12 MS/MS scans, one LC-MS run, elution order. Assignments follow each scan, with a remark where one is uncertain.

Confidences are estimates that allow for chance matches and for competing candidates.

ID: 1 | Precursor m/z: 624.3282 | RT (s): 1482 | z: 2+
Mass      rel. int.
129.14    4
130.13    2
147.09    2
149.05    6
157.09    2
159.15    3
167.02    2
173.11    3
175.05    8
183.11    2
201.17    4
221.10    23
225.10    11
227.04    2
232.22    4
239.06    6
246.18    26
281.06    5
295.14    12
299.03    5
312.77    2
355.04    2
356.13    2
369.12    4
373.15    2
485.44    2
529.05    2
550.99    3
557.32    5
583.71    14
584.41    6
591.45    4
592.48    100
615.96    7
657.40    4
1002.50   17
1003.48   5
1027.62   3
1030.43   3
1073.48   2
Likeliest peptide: TVFSRPGAADAR (90%)
Interpreted peaks: 246.18 [y2+], 1002.50 [b10+], 175.05 [y1+], 1003.48 [b10+ isotope], 591.45 [b5+], 201.17 [b2+], 657.40 [y7+], 173.11 [a2+], 157.09 [y1-H2O+], 1073.48 [b11+], 183.11 [b2-H2O+]

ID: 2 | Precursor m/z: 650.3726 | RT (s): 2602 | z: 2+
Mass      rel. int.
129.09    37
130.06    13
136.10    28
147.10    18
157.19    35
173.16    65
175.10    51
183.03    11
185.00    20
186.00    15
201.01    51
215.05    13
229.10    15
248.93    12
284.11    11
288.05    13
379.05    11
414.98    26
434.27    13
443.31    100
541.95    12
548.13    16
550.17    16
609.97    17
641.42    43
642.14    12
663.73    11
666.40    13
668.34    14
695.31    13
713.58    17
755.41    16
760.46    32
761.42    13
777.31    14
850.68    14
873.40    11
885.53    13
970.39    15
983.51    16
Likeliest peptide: AGGLKLVTQAGER (70%); SLVDLSGSRPLR (15%)
Different peptides fit this precursor.
Interpreted peaks for the leading candidate: 175.10 [y1+], 641.42 [precursor-H2O++], 129.09 [b2+], 157.19 [y1-H2O+], 760.46 [y7+], 983.51 [y9-H2O+], 761.42 [y7+ isotope], 873.40 [y8+]

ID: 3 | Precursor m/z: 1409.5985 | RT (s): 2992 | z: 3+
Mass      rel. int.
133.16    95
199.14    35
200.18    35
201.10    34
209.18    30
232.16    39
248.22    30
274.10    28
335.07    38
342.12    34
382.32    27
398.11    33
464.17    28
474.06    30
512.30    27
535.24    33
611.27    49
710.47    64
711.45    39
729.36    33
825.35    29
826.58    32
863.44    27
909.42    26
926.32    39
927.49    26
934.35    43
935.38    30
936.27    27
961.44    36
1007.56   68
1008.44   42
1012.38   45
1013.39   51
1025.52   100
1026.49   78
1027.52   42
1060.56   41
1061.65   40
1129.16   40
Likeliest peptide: unidentified

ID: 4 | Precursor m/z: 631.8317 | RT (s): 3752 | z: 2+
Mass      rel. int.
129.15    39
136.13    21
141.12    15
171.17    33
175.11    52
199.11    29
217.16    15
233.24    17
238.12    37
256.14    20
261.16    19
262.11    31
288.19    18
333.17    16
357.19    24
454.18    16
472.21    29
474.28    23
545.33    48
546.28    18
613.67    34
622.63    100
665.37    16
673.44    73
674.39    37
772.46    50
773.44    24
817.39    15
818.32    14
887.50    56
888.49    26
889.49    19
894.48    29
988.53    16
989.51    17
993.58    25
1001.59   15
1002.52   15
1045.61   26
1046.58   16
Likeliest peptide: [Acetyl]-M[Oxidation]AVWLITGASR (30%)
Interpreted peaks: 622.63 [precursor-H2O++], 175.11 [y1+], 772.46 [b6+], 262.11 [y2+], 773.44 [b6+ isotope], 474.28 [y5-NH3+], 261.16 [b2+], 233.24 [a2+], 333.17 [y3+], 1002.52 [y9+], 1001.59 [b9+]

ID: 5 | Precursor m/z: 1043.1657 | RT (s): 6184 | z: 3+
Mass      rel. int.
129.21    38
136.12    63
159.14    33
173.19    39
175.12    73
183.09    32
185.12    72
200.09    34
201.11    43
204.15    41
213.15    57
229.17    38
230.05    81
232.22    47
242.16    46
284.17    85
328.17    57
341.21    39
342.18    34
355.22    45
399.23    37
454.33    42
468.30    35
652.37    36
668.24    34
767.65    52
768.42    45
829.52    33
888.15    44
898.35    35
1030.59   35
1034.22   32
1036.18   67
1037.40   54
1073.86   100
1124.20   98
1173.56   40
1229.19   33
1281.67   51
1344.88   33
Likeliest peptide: unidentified

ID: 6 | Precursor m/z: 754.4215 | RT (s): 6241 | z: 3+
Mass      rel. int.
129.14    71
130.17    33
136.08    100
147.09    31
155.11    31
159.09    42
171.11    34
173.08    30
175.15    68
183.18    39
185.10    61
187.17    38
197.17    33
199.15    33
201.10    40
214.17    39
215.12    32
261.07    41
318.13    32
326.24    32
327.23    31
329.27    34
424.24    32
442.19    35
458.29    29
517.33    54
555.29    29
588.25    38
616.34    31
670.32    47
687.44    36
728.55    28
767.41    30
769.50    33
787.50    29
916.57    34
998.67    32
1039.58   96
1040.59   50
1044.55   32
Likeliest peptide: SAPVEGGDVLLLAPGVVAVGVGER (90%)
Interpreted peaks: 1039.58 [y11+], 175.15 [y1+], 517.33 [y5+], 1040.59 [y11+ isotope], 159.09 [b2+], 687.44 [y7+], 1044.55 [b23++], 616.34 [y6+], 787.50 [b17++]

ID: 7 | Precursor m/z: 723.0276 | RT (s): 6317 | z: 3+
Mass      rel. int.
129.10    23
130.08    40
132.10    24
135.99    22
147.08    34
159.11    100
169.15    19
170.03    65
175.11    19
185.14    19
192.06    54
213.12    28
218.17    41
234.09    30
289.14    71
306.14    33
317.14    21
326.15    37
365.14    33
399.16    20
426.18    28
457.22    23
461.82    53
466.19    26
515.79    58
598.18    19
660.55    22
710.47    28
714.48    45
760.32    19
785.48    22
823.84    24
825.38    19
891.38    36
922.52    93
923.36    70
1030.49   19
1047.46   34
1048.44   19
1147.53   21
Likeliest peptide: WFSINHFDVVPDLMTFAK (99%)
Interpreted peaks: 159.11 [immonium W], 922.52 [y8+], 461.82 [y8++], 218.17 [y2+], 1047.46 [b8+], 147.08 [y1+], 365.14 [y3+], 306.14 [a2+], 710.47 [y6+], 466.19 [y4+], 129.10 [y1-H2O+], 785.48 [b6+], 1030.49 [b8-NH3+], 825.38 [y7+], 760.32 [y13++], 1048.44 [b8+ isotope]

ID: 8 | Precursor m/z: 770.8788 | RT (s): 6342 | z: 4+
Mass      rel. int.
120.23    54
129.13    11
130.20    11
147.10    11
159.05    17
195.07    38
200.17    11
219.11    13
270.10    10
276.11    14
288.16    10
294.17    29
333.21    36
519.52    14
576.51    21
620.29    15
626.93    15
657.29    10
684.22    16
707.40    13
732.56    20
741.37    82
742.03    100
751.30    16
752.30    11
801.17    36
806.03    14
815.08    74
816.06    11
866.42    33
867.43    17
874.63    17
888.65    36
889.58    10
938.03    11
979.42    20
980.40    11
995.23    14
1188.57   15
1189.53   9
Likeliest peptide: HGVFTDRPGALTNDFFVNLLDMGTEWK (99%)
Interpreted peaks: 741.37 [b14++], 815.08 [b15++], 120.23 [immonium F], 195.07 [b2+], 333.21 [y2+], 888.65 [b16++], 866.42 [y7+], 294.17 [b3+], 576.51 [b11++], 979.42 [y8+], 732.56 [b14-H2O++], 867.43 [y7+ isotope], 159.05 [immonium W], 684.22 [b13++], 751.30 [y6+], 1188.57 [y10-H2O+], 620.29 [y5+], 626.93 [b12++], 276.11 [b3-H2O+], 806.03 [b15-H2O++], 995.23 [b18++], 938.03 [b17++], 147.10 [y1+], 980.40 [y8+ isotope], 129.13 [y1-H2O+], 657.29 [b6+]

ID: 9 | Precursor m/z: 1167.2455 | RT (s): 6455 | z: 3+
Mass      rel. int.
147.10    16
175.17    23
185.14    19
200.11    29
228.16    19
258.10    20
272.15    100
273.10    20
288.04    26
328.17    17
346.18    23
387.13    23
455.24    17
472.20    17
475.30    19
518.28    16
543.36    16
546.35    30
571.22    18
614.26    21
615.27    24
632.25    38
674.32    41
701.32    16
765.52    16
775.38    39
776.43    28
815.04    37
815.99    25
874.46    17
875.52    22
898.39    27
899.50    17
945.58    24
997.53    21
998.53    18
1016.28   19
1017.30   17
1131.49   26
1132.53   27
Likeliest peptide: TADVMNPSTGEVQAQVLLASAADVDAAVTGAAEAQK (90%)
Interpreted peaks: 674.32 [y7+], 775.38 [y8+], 632.25 [b6+], 815.04 [b16++ or y18-NH3++], 546.35 [y5+], 1131.49 [y12+], 288.04 [b3+], 945.58 [y10+], 346.18 [y3+], 387.13 [b4+], 614.26 [b6-H2O+], 258.10 [y2-NH3+], 475.30 [y4+], 874.46 [y9+], 328.17 [y3-H2O+], 147.10 [y1+], 701.32 [a7+ or b14++], 765.52 [b15++], 518.28 [b5+]

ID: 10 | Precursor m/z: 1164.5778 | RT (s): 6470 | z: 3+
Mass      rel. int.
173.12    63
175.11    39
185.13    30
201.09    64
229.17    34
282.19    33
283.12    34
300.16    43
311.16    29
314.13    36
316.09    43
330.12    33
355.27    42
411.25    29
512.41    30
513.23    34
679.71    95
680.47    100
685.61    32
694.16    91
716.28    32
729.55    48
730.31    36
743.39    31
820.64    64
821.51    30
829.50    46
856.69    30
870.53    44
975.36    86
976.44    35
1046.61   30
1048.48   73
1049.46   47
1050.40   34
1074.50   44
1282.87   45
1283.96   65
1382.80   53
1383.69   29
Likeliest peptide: no reliable match

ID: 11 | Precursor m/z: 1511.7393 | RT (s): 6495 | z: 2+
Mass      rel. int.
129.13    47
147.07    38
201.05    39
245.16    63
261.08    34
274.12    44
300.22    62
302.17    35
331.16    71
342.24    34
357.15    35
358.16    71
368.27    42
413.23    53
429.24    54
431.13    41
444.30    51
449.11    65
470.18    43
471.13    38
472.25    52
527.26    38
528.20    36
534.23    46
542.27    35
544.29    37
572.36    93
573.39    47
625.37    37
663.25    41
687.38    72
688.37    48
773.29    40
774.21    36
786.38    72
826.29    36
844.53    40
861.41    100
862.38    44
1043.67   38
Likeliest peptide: TSMELGGNAPFIVFDDADVDAAVDGAILAK (90%)
Interpreted peaks: 861.41 [b9+], 572.36 [y6+], 786.38 [y8+], 687.38 [y7+], 331.16 [y3+], 449.11 [b4+], 444.30 [y4+], 129.13 [y1-H2O+], 573.39 [y6+ isotope], 862.38 [b9+ isotope], 431.13 [b4-H2O+], 773.29 [b8-NH3+], 1043.67 [y11+], 147.07 [y1+]

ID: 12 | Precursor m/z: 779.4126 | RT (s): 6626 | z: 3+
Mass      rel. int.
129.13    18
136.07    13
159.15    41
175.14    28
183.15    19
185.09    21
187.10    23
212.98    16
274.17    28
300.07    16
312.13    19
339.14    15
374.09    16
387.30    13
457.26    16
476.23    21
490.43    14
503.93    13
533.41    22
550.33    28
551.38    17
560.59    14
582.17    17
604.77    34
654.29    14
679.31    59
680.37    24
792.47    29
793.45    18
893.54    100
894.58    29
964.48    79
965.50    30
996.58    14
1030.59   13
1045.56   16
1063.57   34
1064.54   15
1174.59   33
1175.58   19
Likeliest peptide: PITSSTLTEEDVVATIEYLVR (90%)
Interpreted peaks: 893.54 [y7+], 964.48 [y8+], 679.31 [y5+], 1063.57 [y9+], 1174.59 [b11+], 965.50 [y8+ isotope], 894.58 [y7+ isotope], 792.47 [y6+], 550.33 [y4+], 175.14 [y1+], 274.17 [y2+], 680.37 [y5+ isotope], 1175.58 [b11+ isotope], 312.13 [b3+], 183.15 [a2+], 793.45 [y6+ isotope], 582.17 [y10++], 1045.56 [y9-H2O+], 1064.54 [y9+ isotope], 387.30 [y3+], 136.07 [immonium Y]

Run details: Species sampled: Mycolicibacterium smegmatis. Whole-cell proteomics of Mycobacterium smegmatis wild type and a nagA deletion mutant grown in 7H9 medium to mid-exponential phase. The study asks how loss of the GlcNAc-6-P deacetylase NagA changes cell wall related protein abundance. The peptides result from digestion with trypsin. Note that the instrument was Orbitrap Fusion. Low-resolution MS/MS; allow 0.5 m/z on fragment masses.